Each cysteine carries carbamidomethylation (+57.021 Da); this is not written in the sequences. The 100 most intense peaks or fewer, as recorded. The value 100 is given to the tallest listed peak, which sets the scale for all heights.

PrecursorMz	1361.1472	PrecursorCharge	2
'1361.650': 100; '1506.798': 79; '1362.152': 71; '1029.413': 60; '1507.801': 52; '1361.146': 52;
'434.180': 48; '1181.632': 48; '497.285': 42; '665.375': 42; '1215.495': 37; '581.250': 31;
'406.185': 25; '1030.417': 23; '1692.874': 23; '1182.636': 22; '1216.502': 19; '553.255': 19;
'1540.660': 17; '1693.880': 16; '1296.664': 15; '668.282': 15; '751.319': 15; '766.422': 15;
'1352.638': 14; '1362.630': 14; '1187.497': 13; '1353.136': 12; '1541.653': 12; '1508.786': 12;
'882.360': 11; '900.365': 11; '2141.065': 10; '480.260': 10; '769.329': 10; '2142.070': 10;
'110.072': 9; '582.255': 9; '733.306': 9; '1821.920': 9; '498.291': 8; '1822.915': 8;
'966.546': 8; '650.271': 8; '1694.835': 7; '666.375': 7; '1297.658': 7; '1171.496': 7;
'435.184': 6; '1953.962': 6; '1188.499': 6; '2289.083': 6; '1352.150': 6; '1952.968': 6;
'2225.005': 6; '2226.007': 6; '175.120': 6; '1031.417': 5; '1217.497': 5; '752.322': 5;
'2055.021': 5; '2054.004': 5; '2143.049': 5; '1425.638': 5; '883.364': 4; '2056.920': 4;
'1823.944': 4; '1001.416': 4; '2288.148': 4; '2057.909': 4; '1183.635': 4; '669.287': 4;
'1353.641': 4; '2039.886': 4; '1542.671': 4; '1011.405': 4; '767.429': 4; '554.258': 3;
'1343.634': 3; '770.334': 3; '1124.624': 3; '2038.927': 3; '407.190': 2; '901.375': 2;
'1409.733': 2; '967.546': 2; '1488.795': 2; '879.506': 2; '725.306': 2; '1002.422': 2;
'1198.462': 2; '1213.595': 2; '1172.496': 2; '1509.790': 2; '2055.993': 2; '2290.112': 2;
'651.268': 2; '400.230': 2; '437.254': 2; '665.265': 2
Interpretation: [Gln->pyro-Glu]-QNAHFSTMEWPIDGGTSLTPAPPQR, 0.99
Elemental formula: C120H177N33O38S | Monoisotopic mass: 2720.2653 Da | Precursor error: +5.3 ppm | Intensity explained: 93% | Protein match: LLGL scribble cell polarity complex component 2 (LLGL2, Q6P1M3) | Species: Homo sapiens | Measured neutral mass: 2720.280 Da | Residues the ladder does not order: Q1-H4, G14-T16, P20-A21, P23-Q24
Peak labels:
| m/z | ion |
|---|---|
| 175.120 | y1+ |
| 400.230 | y3+ |
| 497.285 | y4+ |
| 665.375 | y6+ |
| 766.422 | y7+ |
| 879.506 | y8+ |
| 966.546 | y9+ |
| 1181.632 | y12+ |
| 1296.664 | y13+ |
| 1409.733 | y14+ |
| 1506.798 | y15+ |
| 1692.874 | y16+ |
| 1821.920 | y17+ |
| 1952.968 | y18+ |
| 2054.004 | y19+ |
| 2141.065 | y20+ |
| 434.180 | b4+ |
| 581.250 | b5+ |
| 668.282 | b6+ |
| 769.329 | b7+ |
| 900.365 | b8+ |
| 1029.413 | b9+ |
| 1215.495 | b10+ |
| 1425.638 | b12+ |
| 1540.660 | b13+ |
| 2056.920 | b19+ |
| 2225.005 | b21+ |
| 480.260 | y4-NH3+ |
| 1488.795 | y15-H2O+ |
| 650.271 | b6-H2O+ |
| 751.319 | b7-H2O+ |
| 882.360 | b8-H2O+ |
| 1011.405 | b9-H2O+ |
| 1198.462 | b10-NH3+ |
| 2038.927 | b19-H2O+ |
| 2039.886 | b19-NH3+ |
| 406.185 | a4+ |
| 553.255 | a5+ |
| 1001.416 | a9+ |
| 1187.497 | a10+ |
| 1352.150 | p-H2O++ |
| 1352.638 | p-NH3++ |
| 1361.146 | p++ |
| 110.072 | Imm-H |
| 407.190 | a4+ isotope |
| 435.184 | b4+ isotope |
| 498.291 | y4+ isotope |
| 554.258 | a5+ isotope |
| 582.255 | b5+ isotope |
| 651.268 | b6-H2O+ isotope |
| 666.375 | y6+ isotope |
| 669.287 | b6+ isotope |
| 752.322 | b7-H2O+ isotope |
| 767.429 | y7+ isotope |
| 770.334 | b7+ isotope |
| 883.364 | b8-H2O+ isotope |
| 901.375 | b8+ isotope |
| 967.546 | y9+ isotope |
| 1002.422 | a9+ isotope |
| 1030.417 | b9+ isotope |
| 1031.417 | b9+ 2nd isotope |
| 1182.636 | y12+ isotope |
| 1183.635 | y12+ 2nd isotope |
| 1188.499 | a10+ isotope |
| 1216.502 | b10+ isotope |
| 1217.497 | b10+ 2nd isotope |
| 1297.658 | y13+ isotope |
| 1353.136 | p-NH3++ isotope |
| 1353.641 | p-NH3++ 2nd isotope |
| 1361.650 | p++ isotope |
| 1362.152 | p++ 2nd isotope |
| 1507.801 | y15+ isotope |
| 1541.653 | b13+ isotope |
| 1693.880 | y16+ isotope |
| 1822.915 | y17+ isotope |
| 1953.962 | y18+ isotope |
| 2055.021 | y19+ isotope |
| 2057.909 | b19+ isotope |
| 2142.070 | y20+ isotope |
| 2226.007 | b21+ isotope |

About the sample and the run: Sampled organism(s): Homo sapiens. The digest was prepared with trypsin. The technique used to fragment the peptides was HCD.